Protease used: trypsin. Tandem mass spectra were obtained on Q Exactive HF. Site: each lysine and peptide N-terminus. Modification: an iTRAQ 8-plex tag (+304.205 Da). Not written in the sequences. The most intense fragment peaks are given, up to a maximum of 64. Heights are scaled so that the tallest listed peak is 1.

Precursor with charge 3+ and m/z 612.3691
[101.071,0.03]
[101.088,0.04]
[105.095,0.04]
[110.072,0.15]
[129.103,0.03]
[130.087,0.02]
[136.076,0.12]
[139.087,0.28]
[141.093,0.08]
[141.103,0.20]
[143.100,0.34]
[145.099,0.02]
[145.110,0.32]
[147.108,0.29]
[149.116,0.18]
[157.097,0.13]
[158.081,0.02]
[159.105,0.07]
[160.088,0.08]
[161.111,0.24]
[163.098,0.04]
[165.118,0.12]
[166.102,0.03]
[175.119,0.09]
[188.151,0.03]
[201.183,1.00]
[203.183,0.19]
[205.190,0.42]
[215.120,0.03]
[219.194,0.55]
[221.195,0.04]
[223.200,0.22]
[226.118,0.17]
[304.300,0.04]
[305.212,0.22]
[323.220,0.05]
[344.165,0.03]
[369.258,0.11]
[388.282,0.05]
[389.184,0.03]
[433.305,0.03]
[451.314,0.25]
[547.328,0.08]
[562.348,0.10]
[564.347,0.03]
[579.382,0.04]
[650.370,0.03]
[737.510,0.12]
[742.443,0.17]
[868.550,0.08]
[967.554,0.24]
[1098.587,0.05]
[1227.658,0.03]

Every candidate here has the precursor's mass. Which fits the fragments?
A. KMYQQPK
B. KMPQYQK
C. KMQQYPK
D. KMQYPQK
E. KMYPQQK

Answer: B, KMPQYQK. The matched b and y ions number 6 for A, 9 for B, 6 for C, 7 for D and 7 for E.

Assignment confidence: firm, 99%
Marked peaks:
Imm-Q	101.07
Imm-Y	136.08
cleaved tag	305.21
b1^2	369.26
y1-18	433.31
y1	451.31
b4^2	547.33
y2-17	562.35
y2	579.38
b1	737.51
y3	742.44
b2	868.55
y5	967.55
y6	1098.59